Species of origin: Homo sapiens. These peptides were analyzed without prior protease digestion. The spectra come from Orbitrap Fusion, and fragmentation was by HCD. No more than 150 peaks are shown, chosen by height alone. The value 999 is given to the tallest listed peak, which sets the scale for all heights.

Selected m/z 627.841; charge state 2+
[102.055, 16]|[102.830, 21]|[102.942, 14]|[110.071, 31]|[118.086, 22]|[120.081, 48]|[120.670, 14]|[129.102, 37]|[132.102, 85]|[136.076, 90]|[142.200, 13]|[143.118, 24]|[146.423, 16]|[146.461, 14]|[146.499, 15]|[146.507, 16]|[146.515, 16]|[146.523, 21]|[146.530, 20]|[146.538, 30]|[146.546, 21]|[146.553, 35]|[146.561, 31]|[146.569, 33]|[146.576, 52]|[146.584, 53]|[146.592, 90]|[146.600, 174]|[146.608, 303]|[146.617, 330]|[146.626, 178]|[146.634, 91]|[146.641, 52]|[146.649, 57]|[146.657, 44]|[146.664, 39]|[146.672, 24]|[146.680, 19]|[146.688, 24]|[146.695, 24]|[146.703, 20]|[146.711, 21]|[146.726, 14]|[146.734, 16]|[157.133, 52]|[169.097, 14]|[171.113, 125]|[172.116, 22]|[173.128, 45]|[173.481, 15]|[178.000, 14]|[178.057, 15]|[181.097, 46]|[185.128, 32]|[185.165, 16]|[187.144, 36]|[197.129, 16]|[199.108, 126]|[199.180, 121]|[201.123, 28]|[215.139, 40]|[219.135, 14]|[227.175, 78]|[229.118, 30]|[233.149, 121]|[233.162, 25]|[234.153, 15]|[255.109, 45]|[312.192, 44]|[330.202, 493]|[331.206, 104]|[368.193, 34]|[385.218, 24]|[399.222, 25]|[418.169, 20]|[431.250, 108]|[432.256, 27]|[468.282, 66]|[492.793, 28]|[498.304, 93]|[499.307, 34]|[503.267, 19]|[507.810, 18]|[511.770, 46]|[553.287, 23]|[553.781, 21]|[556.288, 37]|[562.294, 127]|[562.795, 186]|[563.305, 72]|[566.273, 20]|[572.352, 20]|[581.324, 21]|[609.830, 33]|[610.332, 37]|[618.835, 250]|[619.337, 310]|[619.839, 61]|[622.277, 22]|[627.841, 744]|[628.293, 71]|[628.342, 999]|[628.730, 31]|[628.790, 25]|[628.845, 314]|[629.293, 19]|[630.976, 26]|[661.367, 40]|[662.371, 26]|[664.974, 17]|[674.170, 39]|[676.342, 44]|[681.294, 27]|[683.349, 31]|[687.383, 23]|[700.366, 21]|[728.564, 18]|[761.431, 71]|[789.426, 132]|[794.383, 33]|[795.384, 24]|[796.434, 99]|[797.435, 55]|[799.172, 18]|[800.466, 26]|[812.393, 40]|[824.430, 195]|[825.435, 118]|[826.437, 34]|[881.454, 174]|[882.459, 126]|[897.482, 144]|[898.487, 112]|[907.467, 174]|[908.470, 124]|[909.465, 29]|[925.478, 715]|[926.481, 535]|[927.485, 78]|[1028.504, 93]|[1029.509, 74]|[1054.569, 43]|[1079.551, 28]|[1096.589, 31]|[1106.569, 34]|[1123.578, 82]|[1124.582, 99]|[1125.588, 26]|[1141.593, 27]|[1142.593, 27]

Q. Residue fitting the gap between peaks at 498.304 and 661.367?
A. They sit 163.063 apart, and that matches tyrosine (Y) (residue mass 163.063).

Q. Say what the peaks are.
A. 132.10 [y1] | 136.08 [immonium Y] | 171.11 [int. TP-CO] | 172.12 [int. TP-CO M+1] | 181.10 [int. TP-H2O] | 199.11 [int. TP] | 199.18 [a2] | 201.12 [int. LD-CO] | 215.14 [y2-H2O] | 227.18 [b2] | 229.12 [int. LD] | 233.15 [y2] | 234.15 [y2 M+1] | 312.19 [y3-H2O] | 330.20 [y3] | 331.21 [y3 M+1] | 385.22 [int. LDR] | 431.25 [y4] | 432.26 [y4 M+1] | 498.30 [b4] | 499.31 [b4 M+1] | 511.77 [b8++] | 553.29 [b9-H2O++] | 553.78 [b9-NH3++] | 562.29 [b9++] | 618.84 [precursor-H2O++] | 619.34 [precursor-H2O++ M+1] | 619.84 [precursor-H2O++ M+2] | 627.84 [precursor++] | 628.34 [precursor++ M+1] | 628.85 [precursor++ M+2] | 661.37 [b5] | 662.37 [b5 M+1] | 796.43 [a6] | 797.44 [a6 M+1] | 824.43 [b6] | 825.44 [b6 M+1] | 826.44 [b6 M+2] | 897.48 [a7] | 898.49 [a7 M+1] | 907.47 [b7-H2O] | 908.47 [b7-H2O M+1] | 909.47 [b7-H2O M+2] | 925.48 [b7] | 926.48 [b7 M+1] | 927.49 [b7 M+2] | 1028.50 [y8] | 1029.51 [y8 M+1] | 1123.58 [b9] | 1124.58 [b9 M+1] | 1125.59 [b9 M+2] | 1141.59 [y9] | 1142.59 [y9 M+1]

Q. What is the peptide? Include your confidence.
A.
1. ILDRYYTPTI [99%]

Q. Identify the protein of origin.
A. Proteasome subunit beta type-2 (PSMB2, P49721), residues 142 to 151.